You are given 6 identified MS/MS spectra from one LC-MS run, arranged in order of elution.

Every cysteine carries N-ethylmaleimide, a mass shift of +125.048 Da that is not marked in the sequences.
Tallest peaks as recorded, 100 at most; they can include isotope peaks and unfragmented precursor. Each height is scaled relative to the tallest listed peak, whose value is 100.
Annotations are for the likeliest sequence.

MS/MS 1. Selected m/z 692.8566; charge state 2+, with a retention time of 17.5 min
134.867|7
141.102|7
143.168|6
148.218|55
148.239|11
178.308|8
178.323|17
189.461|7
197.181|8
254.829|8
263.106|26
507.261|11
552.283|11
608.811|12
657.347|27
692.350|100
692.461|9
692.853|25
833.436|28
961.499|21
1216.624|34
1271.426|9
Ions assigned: 1216.624 = y14+, 833.436 = y9+, 657.347 = y15++, 961.499 = y11+, 608.811 = y14++, 552.283 = b7+, 141.102 = a2+
Leading candidate: APPSAGAPAPGAGHAR (confidence 90%)
Modifications: none
Monoisotopic mass: 1383.7007 Da
Backbone bonds with an ion: 4 of 15
From protein: BY PROTMAP: gi|647401328|emb|CDR47500.1| RHTO0S14e04324g1_1 [Rhodosporidium toruloides] (FGENESH: predicted gene_2.675, A0A0K3CAS6)
Position in protein: 199-214
Stretches of unproven order: P3-A5, G6-A7, P8-R16

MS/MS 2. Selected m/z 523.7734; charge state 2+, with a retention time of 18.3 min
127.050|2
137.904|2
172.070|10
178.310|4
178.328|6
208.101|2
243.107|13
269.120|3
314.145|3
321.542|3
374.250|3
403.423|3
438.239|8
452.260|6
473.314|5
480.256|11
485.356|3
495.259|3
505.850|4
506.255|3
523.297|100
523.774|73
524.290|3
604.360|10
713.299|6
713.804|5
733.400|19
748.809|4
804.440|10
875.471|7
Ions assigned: 523.774 = precursor++, 733.400 = y6+, 243.107 = b3+, 604.360 = y5+, 804.440 = y7+, 172.070 = b2+, 438.239 = y8++, 875.471 = y8+, 473.314 = y4+, 495.259 = y9++, 374.250 = y3+, 314.145 = b4+
Leading candidate: GNAAEMVARK (confidence 99%)
Modifications: none
Monoisotopic mass: 1045.5339 Da
Backbone bonds with an ion: 7 of 9
Stretches of unproven order: A8-K10

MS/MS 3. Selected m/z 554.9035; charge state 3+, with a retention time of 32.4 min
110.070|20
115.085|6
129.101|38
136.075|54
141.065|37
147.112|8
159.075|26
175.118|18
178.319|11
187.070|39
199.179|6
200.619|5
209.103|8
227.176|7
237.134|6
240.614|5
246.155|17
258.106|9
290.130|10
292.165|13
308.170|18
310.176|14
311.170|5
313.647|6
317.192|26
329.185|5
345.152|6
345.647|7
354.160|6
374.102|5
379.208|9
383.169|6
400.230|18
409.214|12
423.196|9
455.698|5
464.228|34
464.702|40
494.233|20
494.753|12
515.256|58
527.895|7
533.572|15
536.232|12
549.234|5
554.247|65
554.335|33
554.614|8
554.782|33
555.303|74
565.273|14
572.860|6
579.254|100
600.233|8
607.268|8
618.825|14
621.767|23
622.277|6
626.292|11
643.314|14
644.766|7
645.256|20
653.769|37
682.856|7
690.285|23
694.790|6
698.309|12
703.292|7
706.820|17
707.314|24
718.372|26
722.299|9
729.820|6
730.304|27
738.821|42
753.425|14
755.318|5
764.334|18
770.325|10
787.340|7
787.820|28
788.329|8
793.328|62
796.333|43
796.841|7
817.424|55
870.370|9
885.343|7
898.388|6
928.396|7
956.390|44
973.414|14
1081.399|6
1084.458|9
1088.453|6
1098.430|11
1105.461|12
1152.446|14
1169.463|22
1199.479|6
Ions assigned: 579.254 = y5+, 793.328 = b7+, 515.256 = y5-CH4SO+, 136.075 = Y immonium, 956.390 = b8+, 796.333 = y13++, 738.821 = y12++, 187.070 = b2+, 653.769 = y10++, 464.228 = y4+, 787.820 = y13-NH3++, 730.304 = y12-NH3++, 317.192 = y3+, 159.075 = a2+, 707.314 = y6+, 690.285 = y6-NH3+, 621.767 = y10-CH4SO++, 1169.463 = y9+, 645.256 = y10-NH3++, 110.070 = H immonium, 494.233 = b5+, 175.118 = y1+, 400.230 = y4-CH4SO+, 308.170 = internal AVH, 764.334 = y13-CH4SO++, 706.820 = y12-CH4SO++, 246.155 = y2+, 533.572 = precursor-CH4SO+++, 565.273 = b6+, 643.314 = y6-CH4SO+, 1152.446 = y9-NH3+, 1098.430 = y8+, 290.130 = y5++, 870.370 = y7+, 1084.458 = b9+, 379.208 = internal AVHA, 423.196 = internal DAVH, 258.106 = b3+, 209.103 = internal HA, 600.233 = b10++, 787.340 = y13-H2O++, 928.396 = a8+, 796.841 = y13++ M+1, 345.647 = y6-NH3++, 644.766 = y10-H2O++, 703.292 = y11++, 345.152 = y6-H2O++, 729.820 = y12-H2O++, 354.160 = y6++, 1199.479 = b10+, 1081.399 = y8-NH3+, 694.790 = y11-NH3++, 237.134 = internal VH, 549.234 = precursor-NH3+++
Leading candidate: ADAVHACYQDM[Oxidation]AAR (confidence 99%)
Modifications: oxidation on M11
Monoisotopic mass: 1661.6926 Da
Backbone bonds with an ion: 13 of 13
Stretches of unproven order: none

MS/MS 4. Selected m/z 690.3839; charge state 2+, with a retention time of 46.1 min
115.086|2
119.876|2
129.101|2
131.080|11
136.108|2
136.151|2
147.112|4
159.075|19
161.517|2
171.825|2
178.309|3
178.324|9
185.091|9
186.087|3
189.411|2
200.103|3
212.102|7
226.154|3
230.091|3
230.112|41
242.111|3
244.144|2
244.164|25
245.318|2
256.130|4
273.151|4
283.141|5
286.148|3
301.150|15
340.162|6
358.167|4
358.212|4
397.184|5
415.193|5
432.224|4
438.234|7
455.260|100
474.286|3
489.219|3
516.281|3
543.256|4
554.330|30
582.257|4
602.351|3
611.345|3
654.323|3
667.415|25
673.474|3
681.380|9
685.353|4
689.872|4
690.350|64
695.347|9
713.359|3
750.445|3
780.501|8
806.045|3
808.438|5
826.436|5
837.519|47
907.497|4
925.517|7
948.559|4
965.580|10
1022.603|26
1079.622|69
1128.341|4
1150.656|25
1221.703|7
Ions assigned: 455.260 = y4+, 1079.622 = y11+, 837.519 = y8+, 230.112 = b3+, 554.330 = y5+, 1022.603 = y10+, 244.164 = y2+, 1150.656 = y12+, 667.415 = y6+, 159.075 = b2+, 301.150 = b4+, 131.080 = a2+, 965.580 = y9+, 695.347 = b9-H2O+, 681.380 = precursor-H2O++, 780.501 = y7+, 1221.703 = y13+, 925.517 = b11+, 212.102 = b3-H2O+, 438.234 = y4-NH3+, 340.162 = b5-H2O+, 397.184 = b6-H2O+, 808.438 = b10-H2O+, 826.436 = b10+, 415.193 = b6+, 283.141 = b4-H2O+, 358.167 = b5+, 907.497 = b11-H2O+, 358.212 = y3+, 582.257 = b8-H2O+, 543.256 = b7+, 147.112 = y1+, 948.559 = y9-NH3+, 713.359 = b9+, 611.345 = y13++, 226.154 = y2-H2O+, 200.103 = internal AAG, 186.087 = internal GQ, 129.101 = y1-H2O+
Leading candidate: SAAAGGQGLLVPNPK (confidence 99%)
Modifications: none
Monoisotopic mass: 1378.7569 Da
Backbone bonds with an ion: 13 of 14
Stretches of unproven order: S1-A2

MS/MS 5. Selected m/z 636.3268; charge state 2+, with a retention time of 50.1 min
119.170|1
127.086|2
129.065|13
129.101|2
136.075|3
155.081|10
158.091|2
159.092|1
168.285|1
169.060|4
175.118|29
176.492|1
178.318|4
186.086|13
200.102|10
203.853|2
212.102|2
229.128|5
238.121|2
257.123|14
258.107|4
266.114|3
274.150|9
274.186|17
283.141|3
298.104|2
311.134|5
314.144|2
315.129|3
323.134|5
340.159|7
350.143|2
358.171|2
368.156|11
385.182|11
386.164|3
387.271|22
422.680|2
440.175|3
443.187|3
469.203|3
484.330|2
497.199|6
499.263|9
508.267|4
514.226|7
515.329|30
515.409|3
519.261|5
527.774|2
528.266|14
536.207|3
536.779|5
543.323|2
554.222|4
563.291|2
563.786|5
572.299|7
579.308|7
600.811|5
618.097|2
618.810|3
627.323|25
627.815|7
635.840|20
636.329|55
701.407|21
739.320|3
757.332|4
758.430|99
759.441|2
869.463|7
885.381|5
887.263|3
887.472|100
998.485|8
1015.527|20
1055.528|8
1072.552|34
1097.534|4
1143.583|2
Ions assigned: 887.472 = y7+, 758.430 = y6+, 636.329 = precursor++, 1072.552 = y9+, 515.329 = y4+, 175.118 = y1+, 627.323 = precursor-H2O++, 387.271 = y3+, 701.407 = y5+, 1015.527 = y8+, 274.186 = y2+, 528.266 = y9-NH3++, 257.123 = b4+, 186.086 = internal GQ, 129.065 = b2+, 385.182 = b5+, 368.156 = b5-NH3+, 200.102 = b3+, 499.263 = y8-H2O++, 1055.528 = y9-NH3+, 514.226 = b6+, 572.299 = y10++, 627.815 = precursor-NH3++, 869.463 = y7-H2O+, 497.199 = b6-NH3+, 229.128 = a4+, 536.779 = y9++, 885.381 = b9+, 600.811 = y11++, 563.786 = y10-NH3++, 508.267 = y8++, 757.332 = b8+, 554.222 = b7-NH3+, 1097.534 = b11+, 258.107 = internal QE, 315.129 = internal GQE, 386.164 = internal AGQE, 739.320 = b8-H2O+, 563.291 = y10-H2O++, 527.774 = y9-H2O++, 1143.583 = y10+, 158.091 = y1-NH3+, 314.144 = internal GAGQ, 159.092 = W immonium
Leading candidate: AGAGQEGWQLVR (confidence 99%)
Modifications: none
Monoisotopic mass: 1270.6418 Da
Backbone bonds with an ion: 11 of 11
Stretches of unproven order: none

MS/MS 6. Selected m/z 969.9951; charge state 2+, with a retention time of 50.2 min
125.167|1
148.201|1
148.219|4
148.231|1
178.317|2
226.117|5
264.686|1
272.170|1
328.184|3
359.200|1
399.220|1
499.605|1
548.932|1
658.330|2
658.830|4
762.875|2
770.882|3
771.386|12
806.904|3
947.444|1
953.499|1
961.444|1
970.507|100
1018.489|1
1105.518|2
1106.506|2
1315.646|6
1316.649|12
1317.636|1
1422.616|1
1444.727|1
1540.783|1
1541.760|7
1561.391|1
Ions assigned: 1315.646 = y14+, 770.882 = y16++, 328.184 = b3+, 1105.518 = y12+, 658.330 = y14++, 399.220 = b4+, 947.444 = y10+, 1018.489 = y11+, 359.200 = y3+, 272.170 = y2+
Leading candidate: LDVAPQPLSASSANSAASPR (confidence 90%)
Modifications: none
Monoisotopic mass: 1937.9807 Da
Backbone bonds with an ion: 8 of 19
From protein: Proteophosphoglycan ppg4 (FGENESH: predicted gene_1.34, A0A0K3C5Q5)
Position in protein: 118-137
Stretches of unproven order: L1-V3, P5-Q6, P7-L8, S11-A17, P19-R20

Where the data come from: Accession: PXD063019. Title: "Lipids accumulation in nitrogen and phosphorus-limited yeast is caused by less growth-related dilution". Species listed for the study: Yarrowia lipolytica and Rhodotorula toruloides. The sample: strain: IFO0880; material: cells; method: label-free data-dependent acquisition, Orbitrap Fusion Lumos. The enzyme used for digestion was trypsin. MS/MS fragmentation: HCD.